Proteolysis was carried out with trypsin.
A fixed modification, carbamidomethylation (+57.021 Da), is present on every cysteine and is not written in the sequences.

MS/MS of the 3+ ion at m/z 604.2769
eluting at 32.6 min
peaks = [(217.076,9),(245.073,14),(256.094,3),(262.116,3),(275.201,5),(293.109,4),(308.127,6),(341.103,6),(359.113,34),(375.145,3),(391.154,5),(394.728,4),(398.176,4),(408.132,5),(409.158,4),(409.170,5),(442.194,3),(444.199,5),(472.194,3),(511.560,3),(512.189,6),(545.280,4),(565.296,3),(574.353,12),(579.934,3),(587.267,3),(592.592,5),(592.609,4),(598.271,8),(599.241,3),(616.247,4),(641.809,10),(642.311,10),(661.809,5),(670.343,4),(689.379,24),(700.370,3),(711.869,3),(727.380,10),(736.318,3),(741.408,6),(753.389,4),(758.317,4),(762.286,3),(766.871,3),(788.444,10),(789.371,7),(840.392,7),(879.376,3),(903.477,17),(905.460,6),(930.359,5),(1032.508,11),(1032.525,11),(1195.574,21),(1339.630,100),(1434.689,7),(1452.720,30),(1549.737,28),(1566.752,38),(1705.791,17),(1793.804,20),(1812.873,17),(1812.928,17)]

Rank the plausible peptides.
DENLGSYEDVDEAVKK - high, 99%

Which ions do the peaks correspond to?
245.073 [b2], 275.201 [y2], 293.109 [int. YE], 341.103 [b3-H2O], 359.113 [b3], 394.728 [y7 2+], 472.194 [b4], 512.189 [b5-NH3], 574.353 [y5], 598.271 [precursor-H2O 3+], 616.247 [b6], 641.809 [y11 2+], 642.311 [y11 2+ M+1], 661.809 [y12-NH3 2+], 689.379 [y6], 762.286 [b7-NH3], 788.444 [y7], 903.477 [y8], 1032.525 [y9], 1195.574 [y10], 1339.630 [y12], 1434.689 [y13-H2O], 1452.720 [y13], 1549.737 [y14-NH3], 1566.752 [y14]

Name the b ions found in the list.
b2, b3, b4 and b6.

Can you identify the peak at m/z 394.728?
Ion y7 2+ is the peak at m/z 394.728: the last 7 residues (VDEAVKK), charge 2+.